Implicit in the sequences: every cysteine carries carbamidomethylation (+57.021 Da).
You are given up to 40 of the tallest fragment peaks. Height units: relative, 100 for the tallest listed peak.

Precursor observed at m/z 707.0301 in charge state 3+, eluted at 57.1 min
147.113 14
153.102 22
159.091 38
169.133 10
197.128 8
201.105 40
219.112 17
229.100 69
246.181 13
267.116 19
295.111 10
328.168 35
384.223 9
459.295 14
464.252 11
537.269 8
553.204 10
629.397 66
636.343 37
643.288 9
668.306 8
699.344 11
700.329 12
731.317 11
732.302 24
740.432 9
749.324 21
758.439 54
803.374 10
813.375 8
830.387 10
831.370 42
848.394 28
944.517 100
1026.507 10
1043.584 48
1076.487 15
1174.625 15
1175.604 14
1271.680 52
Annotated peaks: 147.113 y1 | 246.181 y2 | 459.295 y4 | 629.397 y6 | 758.439 y7 | 944.517 y8 | 1043.584 y9 | 1174.625 y10 | 1271.680 y11 | 636.343 y11^2 | 295.111 b2 | 553.204 b5 | 749.324 b7 | 848.394 b8 | 1076.487 b10 | 740.432 y7-18 | 464.252 y8-17^2 | 731.317 b7-18 | 732.302 b7-17 | 830.387 b8-18 | 831.370 b8-17 | 267.116 a2 | 169.133 internal-PV-28 | 197.128 internal-PV | 201.105 internal-PM-28 | 229.100 internal-PM | 328.168 internal-VPM | 384.223 internal-GLNV | 643.288 internal-PMVWE | 159.091 Imm-W
Sequence: YMNSGPVVPMVWEGLNVVK
Confidence: 0.99
PTMs: none; Elemental formula: C97H151N23O26S2; Intensity explained: 88%; Cleavages seen: 12 of 18; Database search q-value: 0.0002; Measured neutral mass: 2118.068 Da

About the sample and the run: Comparative proteomics of salivary glands from two phytophagous stink bugs, the invasive brown marmorated stink bug and the native southern green stink bug, to characterise salivary proteins potentially involved in plant-insect interactions. Salivary glands were dissected from mature females of each species and analysed by LC-MS/MS. Salivary glands of four mature females per species dissected, sonicated in extraction buffer, centrifuged; reduced, alkylated, 2D Clean-Up Kit, in-solution trypsin digestion; nanoLC-ESI Q Exactive Plus, positive mode. The sample: material: salivary glands (mature females); extract: soluble protein, trypsin digest. The peptides come from proteins digested with trypsin. Instrument used: Q Exactive Plus.